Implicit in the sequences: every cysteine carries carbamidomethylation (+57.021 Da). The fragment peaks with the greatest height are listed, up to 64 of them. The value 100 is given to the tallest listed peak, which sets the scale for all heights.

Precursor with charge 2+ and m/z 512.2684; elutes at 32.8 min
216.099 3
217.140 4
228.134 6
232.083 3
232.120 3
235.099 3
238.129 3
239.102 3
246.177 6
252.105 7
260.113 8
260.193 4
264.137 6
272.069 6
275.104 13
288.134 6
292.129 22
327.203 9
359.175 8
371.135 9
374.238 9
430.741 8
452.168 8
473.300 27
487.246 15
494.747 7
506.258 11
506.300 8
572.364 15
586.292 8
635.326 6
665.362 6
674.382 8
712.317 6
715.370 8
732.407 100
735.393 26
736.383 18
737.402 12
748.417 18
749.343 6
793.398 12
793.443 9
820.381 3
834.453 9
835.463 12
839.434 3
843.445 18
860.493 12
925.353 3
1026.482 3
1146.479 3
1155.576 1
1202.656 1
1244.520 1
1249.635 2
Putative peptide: YQCVVQVK (confidence 99%)
Modified residues: only the fixed ones | Molecular formula: C45H74N12O13S | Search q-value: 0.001 | Residues the ladder does not order: V7-K8
Explained peaks:
* 246.177 = y2
* 374.238 = y3
* 473.300 = y4
* 732.407 = y6
* 430.741 = y7^2
* 292.129 = b2
* 452.168 = b3
* 715.370 = y6-NH3
* 843.445 = y7-NH3
* 275.104 = b2-NH3
* 264.137 = a2
* 228.134 = internal VQ
* 327.203 = internal VVQ
* 359.175 = internal CVV

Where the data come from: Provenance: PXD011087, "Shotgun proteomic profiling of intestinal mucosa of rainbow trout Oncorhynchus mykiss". In terms of species, the sample is from Oncorhynchus mykiss. Recorded for this sample: material: posterior intestinal mucosa; treatment: mock exposure (sterile tryptic soya broth); time: 3 days post exposure; extract: FASP tryptic digest. Proteins were cut into peptides with trypsin. Acquisition instrument: TripleTOF 5600.